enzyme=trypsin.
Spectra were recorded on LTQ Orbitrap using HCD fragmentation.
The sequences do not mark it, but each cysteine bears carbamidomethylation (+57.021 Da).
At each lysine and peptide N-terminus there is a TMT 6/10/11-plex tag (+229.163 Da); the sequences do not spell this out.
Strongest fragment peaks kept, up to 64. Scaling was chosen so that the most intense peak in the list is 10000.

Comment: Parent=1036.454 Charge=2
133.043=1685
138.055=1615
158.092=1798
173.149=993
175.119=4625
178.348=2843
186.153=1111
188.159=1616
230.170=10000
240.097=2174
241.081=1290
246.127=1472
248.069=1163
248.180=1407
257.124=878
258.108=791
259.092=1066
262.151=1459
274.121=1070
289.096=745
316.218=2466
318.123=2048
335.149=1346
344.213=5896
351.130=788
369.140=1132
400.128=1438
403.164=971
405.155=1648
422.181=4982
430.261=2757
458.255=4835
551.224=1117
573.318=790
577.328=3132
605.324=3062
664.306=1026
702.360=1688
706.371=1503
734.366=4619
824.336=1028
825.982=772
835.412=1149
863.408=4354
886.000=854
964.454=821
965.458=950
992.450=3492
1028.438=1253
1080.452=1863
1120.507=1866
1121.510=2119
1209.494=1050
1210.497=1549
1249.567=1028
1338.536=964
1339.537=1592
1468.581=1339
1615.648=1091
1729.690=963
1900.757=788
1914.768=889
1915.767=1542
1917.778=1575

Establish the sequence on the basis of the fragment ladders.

Since the precursor at m/z 1036.454 has charge 2+, its neutral mass is 2070.893 Da.

y series, C-terminal end first, starting from the mass of water plus a proton (19.018):
y1 175.119: +156.101 = R
y2 335.149: +160.030 = C(+57.02)
y3 422.181: +87.032 = S
y4 551.224: +129.043 = E
y5 664.306: +113.082 = L/I
y6 824.336: +160.030 = C(+57.02)
y8 1080.452: +256.116 = tentatively Q + Q
y9 1209.494: +129.042 = E
y10 1338.536: +129.042 = E
Subtract the last y ion from the whole peptide (MH+): 733.36 = a stretch of undetermined residues

From the N-terminus, the b series, with one proton (1.007) as its origin:
b1 344.213: +343.206 = N with the terminal +229.16
b2 458.255: +114.042 = N
b3 605.324: +147.069 = F
b4 734.366: +129.042 = E
b5 863.408: +129.042 = E
b6 992.450: +129.042 = E
b7 1120.507: +128.057 = Q

Between the cleavages of b 1120.507 and y 824.336, by the precursor mass: 128.06 = Q

The peptide matched here is NNFEEEQQCLESCR; its mass is calculated as 2070.894 Da. The steps do not tell L from I, so the letters chosen there are not shown by the ladders.

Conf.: 0.99
Fragment assignments:
mz,ion
133.043,imm(C(cam))
158.092,y1-NH3
175.119,y1
230.170,whole tag
240.097,internal-EQ-H2O
241.081,internal-EE-H2O
246.127,internal-CL-CO
248.069,internal-SC
257.124,internal-QQ
258.108,internal-EQ
259.092,internal-EE
274.121,internal-CL
289.096,internal-QC
316.218,a1
318.123,y2-NH3
335.149,y2
344.213,b1
403.164,internal-CLE
405.155,y3-NH3
422.181,y3
430.261,a2
458.255,b2
551.224,y4
577.328,a3
605.324,b3
664.306,y5
706.371,a4
734.366,b4
824.336,y6
835.412,a5
863.408,b5
964.454,a6
965.458,a6 iso1
992.450,b6
1080.452,y8
1120.507,b7
1121.510,b7 iso1
1209.494,y9
1210.497,y9 iso1
1338.536,y10